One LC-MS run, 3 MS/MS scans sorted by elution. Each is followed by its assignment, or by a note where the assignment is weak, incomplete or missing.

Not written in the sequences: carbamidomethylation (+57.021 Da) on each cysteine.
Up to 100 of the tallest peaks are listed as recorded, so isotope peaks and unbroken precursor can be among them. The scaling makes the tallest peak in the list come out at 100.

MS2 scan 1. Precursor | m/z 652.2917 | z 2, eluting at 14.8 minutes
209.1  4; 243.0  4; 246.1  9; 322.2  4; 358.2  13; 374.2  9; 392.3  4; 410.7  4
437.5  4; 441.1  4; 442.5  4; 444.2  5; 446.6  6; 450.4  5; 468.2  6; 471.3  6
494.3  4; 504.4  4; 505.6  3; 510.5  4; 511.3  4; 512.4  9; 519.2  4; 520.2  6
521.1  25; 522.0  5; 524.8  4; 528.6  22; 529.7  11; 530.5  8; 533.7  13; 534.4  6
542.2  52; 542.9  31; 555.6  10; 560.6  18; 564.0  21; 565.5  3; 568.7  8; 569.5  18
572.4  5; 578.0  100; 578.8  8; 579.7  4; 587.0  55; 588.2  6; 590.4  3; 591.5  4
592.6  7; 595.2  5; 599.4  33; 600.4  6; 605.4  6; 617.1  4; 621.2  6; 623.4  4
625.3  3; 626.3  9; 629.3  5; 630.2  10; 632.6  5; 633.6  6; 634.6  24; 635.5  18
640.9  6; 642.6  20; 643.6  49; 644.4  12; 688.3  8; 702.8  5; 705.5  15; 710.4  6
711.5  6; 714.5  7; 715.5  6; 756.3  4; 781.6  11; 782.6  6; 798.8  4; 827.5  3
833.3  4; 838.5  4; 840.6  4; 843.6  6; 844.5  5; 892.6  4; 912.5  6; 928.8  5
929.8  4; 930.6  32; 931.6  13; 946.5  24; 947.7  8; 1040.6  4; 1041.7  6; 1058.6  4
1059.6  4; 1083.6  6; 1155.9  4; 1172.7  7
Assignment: no peptide assigned

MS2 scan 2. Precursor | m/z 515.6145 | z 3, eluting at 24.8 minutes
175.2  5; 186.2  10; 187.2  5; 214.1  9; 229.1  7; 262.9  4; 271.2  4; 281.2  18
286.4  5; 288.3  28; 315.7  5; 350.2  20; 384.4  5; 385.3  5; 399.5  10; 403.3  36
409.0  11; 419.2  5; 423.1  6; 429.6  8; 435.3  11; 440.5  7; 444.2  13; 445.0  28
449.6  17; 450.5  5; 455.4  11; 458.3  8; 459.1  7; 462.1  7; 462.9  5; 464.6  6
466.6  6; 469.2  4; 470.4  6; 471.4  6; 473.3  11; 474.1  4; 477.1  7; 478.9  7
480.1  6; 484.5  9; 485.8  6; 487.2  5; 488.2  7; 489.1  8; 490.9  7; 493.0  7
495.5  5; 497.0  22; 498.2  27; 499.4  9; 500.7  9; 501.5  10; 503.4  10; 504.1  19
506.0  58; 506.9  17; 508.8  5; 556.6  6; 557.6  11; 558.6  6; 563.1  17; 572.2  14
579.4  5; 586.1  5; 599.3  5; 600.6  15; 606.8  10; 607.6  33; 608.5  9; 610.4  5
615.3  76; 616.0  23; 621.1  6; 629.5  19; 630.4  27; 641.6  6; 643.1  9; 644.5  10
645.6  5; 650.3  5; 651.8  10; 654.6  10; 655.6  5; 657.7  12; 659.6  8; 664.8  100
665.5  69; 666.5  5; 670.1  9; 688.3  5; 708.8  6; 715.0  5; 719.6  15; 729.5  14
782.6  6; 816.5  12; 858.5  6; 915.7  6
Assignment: VKGTTLEGENIDIR - 0.85
Annotation:
  403.3 y3
  288.3 y2
  630.4 y5
  629.5 b12^2
  600.6 b6
  729.5 b7
  572.2 b11^2
  816.5 y7
  473.3 y8^2
  409.0 y7^2
  458.3 b9^2
  175.2 y1
  271.2 y2-NH3

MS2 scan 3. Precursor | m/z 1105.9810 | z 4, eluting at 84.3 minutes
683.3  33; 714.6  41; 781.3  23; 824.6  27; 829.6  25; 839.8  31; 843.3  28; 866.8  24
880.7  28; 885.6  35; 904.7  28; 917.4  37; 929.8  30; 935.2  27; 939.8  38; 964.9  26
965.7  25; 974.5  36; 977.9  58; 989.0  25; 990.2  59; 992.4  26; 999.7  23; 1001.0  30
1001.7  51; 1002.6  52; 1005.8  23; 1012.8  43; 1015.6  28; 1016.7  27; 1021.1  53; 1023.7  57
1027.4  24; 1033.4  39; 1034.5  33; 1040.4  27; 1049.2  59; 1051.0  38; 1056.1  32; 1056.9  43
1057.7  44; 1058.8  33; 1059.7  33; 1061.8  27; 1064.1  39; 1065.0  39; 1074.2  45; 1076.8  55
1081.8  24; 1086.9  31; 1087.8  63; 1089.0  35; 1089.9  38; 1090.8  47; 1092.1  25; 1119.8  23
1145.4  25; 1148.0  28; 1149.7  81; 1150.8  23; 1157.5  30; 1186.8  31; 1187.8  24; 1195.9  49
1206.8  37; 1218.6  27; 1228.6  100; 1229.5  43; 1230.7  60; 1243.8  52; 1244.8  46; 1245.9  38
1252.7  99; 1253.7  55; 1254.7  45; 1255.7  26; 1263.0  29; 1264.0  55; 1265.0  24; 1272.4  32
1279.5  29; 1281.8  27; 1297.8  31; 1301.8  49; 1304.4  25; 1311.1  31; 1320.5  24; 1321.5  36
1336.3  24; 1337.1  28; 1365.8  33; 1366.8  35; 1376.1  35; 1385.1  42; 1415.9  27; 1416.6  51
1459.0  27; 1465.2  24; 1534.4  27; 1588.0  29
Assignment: no reliable match

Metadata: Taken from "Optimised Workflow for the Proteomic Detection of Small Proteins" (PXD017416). The sample is from Bacillus subtilis subsp. subtilis str. 168. Conditions of this sample: strain: 168 trp+; material: cells (intracellular proteins); extract: Arg-C digest; method: LTQ Orbitrap Elite, CID. Precursor fragmentation: CID. The fragment scans are low resolution (about ±0.5 m/z).